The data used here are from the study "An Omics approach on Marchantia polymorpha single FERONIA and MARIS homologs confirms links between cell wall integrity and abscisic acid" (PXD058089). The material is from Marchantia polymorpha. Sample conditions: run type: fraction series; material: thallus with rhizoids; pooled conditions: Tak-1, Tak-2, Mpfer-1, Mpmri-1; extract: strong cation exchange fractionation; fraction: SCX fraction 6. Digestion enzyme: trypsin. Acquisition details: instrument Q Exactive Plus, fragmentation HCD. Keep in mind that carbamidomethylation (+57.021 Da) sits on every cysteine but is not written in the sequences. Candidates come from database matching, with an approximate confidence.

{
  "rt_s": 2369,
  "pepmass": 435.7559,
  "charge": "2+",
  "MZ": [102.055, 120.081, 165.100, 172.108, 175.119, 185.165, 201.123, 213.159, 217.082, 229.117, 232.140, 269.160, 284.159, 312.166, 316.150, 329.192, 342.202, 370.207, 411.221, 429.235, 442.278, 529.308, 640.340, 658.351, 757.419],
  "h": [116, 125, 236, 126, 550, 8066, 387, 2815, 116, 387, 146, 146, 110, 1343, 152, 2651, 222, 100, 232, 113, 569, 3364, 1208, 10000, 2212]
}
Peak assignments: 175.119: y1 +R, 232.140: y2 +G, 329.192: y3 +P, 442.278: y4 +I, 529.308: y5 +S, 658.351: y6 +E, 757.419: y7 +V, 213.159: b2 +IV, 342.202: b3 +E, 429.235: b4 +S, 312.166: y3-17, 640.340: y6-18, 370.207: y7-18^2, 411.221: b4-18, 185.165: a2, 201.123: int(SI), 217.082: int(ES), 229.117: int(VE), 316.150: int(VES), 102.055: imm(E)
Potential peptides: {"IVESIPGR": "almost certain"}
Theoretical neutral mass: 869.4971 Da
Bonds covered: 7 of 7
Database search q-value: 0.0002
Protein: alanine transaminase (AXG93_4620s2190, A0A176VX62)
Residues: 149-156
Neutral mass: 869.497 Da